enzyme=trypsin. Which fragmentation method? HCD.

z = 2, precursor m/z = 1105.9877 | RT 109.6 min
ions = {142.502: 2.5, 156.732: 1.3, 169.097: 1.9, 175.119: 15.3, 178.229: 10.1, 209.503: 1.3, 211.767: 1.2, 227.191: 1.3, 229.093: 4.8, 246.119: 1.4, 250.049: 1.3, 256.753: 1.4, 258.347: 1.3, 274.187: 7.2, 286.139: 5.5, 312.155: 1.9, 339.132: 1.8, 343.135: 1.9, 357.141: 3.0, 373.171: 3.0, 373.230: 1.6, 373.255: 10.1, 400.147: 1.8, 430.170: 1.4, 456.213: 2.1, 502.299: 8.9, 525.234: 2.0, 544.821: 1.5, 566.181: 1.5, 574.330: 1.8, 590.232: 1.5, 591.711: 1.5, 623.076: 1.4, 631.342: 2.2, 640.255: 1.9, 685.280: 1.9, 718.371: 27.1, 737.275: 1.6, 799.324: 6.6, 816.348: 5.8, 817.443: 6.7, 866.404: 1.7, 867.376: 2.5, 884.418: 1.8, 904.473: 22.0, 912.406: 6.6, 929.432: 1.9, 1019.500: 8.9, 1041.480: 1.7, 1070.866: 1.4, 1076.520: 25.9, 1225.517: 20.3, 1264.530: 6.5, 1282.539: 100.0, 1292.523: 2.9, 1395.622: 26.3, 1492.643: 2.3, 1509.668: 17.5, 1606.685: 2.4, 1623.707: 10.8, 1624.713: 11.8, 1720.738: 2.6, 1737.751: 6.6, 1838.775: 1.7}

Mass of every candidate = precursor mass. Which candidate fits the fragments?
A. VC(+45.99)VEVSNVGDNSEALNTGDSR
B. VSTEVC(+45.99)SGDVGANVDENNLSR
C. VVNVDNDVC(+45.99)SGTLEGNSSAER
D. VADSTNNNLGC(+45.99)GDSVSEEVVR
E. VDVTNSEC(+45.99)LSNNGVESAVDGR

Best fit: D
Counting the matched b and y ions gives 1 for A, 1 for B, 1 for C, 20 for D and 1 for E.

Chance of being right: 99%
Peaks accounted for:
| m/z | ion |
|---|---|
| 1282.539 | y12 |
| 718.371 | y6 |
| 1395.622 | y13 |
| 1076.520 | y10 |
| 904.473 | y8 |
| 1225.517 | y11 |
| 1509.668 | y14 |
| 175.119 | y1 |
| 1624.713 | y15 isotope |
| 1623.707 | y15 |
| 373.255 | y3 |
| 502.299 | y4 |
| 1019.500 | y9 |
| 274.187 | y2 |
| 817.443 | y7 |
| 1737.751 | y16 |
| 912.406 | b9-NH3 |
| 799.324 | b8-NH3 |
| 1264.530 | y12-H2O |
| 816.348 | b8 |
| 286.139 | b3 |
| 229.093 | int. NN |
| 373.171 | b4 |
| 1720.738 | y16-NH3 |
| 1606.685 | y15-NH3 |
| 1492.643 | y14-NH3 |
| 631.342 | y5 |
| 456.213 | b5-H2O |
| 685.280 | b7-NH3 |
| 929.432 | b9 |
| 343.135 | int. NNN |